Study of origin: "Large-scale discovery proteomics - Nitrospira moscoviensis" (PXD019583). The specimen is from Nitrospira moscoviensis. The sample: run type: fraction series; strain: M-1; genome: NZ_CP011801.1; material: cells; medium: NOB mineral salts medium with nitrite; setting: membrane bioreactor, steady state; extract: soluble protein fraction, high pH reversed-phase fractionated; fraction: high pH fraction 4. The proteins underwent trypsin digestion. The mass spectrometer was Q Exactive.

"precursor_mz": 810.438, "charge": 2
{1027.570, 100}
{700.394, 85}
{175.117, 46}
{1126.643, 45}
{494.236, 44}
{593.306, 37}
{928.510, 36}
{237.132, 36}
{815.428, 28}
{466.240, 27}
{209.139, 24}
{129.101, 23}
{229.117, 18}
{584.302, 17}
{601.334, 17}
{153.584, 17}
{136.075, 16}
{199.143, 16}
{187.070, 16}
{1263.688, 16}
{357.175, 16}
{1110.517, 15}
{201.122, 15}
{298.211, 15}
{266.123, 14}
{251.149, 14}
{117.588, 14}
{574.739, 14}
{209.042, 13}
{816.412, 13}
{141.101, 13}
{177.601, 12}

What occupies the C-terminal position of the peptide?
Arginine, i.e. R.

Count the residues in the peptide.
Its length is 14 residues.

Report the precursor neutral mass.
Result 1618.861 Da; calc: (m/z − 1.00728) × 2.

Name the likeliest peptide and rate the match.
DLQHVVLDVPLSER
How sure: almost certain

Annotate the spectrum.
y(1) = 175.117 | y(5) = 601.334 | y(6) = 700.394 | y(7) = 815.428 | y(8) = 928.510 | y(9) = 1027.570 | y(10) = 1126.643 | y(11) = 1263.688 | b(2) = 229.117 | b(3) = 357.175 | b(4) = 494.236 | b(5) = 593.306 | y(5)-NH3 = 584.302 | a(2) = 201.122 | a(4) = 466.240 | internal VV = 199.143 | internal HV-CO = 209.139 | internal HV = 237.132 | internal QH = 266.123

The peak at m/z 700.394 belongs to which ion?
At m/z 700.394: y(6), corresponding to the last 6 residues (VPLSER), charge 1+.

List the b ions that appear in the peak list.
b2, b3, b4 and b5.

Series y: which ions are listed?
y1, y5, y6, y7, y8, y9, y10 and y11.